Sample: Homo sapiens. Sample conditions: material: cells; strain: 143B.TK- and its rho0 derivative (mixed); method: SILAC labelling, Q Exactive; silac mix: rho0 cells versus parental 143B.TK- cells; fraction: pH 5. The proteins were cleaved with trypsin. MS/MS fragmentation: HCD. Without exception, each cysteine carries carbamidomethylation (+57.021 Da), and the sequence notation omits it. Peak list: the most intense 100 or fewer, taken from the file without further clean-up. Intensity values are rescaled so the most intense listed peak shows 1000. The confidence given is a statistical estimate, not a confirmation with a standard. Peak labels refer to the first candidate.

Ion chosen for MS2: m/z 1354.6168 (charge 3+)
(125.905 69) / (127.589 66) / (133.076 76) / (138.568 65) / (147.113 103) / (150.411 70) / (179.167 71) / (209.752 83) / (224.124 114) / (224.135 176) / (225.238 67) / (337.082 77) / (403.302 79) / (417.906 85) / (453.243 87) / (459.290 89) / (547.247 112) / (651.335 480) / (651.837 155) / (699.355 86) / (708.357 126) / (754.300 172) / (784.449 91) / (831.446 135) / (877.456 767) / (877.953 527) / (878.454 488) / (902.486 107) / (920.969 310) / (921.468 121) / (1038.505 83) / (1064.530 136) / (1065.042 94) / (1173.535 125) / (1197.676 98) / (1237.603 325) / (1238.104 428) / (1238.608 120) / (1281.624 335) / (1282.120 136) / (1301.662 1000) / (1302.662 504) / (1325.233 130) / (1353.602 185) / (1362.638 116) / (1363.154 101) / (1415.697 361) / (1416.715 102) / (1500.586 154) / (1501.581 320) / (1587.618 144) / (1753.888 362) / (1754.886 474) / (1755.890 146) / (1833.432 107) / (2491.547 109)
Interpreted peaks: 147.11 -> y1, 453.24 -> PGALN internal, 459.29 -> y4, 547.25 -> PSYAQ internal, 651.34 -> y13^2, 651.84 -> y13^2 M+1, 699.36 -> y14-H2O^2, 708.36 -> y14^2, 754.30 -> b6, 831.45 -> y8, 877.46 -> y18^2, 877.95 -> y18^2 M+1, 878.45 -> y18^2 M+2, 902.49 -> y9, 920.97 -> y19^2, 921.47 -> y19^2 M+1, 1237.60 -> y25^2, 1238.10 -> y25^2 M+1, 1238.61 -> y25^2 M+2, 1301.66 -> y13, 1302.66 -> y13 M+1, 1362.64 -> y27^2, 1415.70 -> y14, 1500.59 -> b12, 1501.58 -> b12 M+1, 1587.62 -> b13, 1753.89 -> y18, 1754.89 -> y18 M+1, 1755.89 -> y18 M+2
Suggested sequence: DSPYYQGFESYYSPSYAQSSPGALNPSSQAGVESQALK via the M+1 peak, probability 90%
Modifications: none
Chemical formula: C180H258N44O64
Calculated mass: 4059.8287 Da
Explained intensity: 74%
Bonds covered: 12 of 37
Taxon: Homo sapiens
Measured neutral mass: 4060.829 Da (M+1 peak)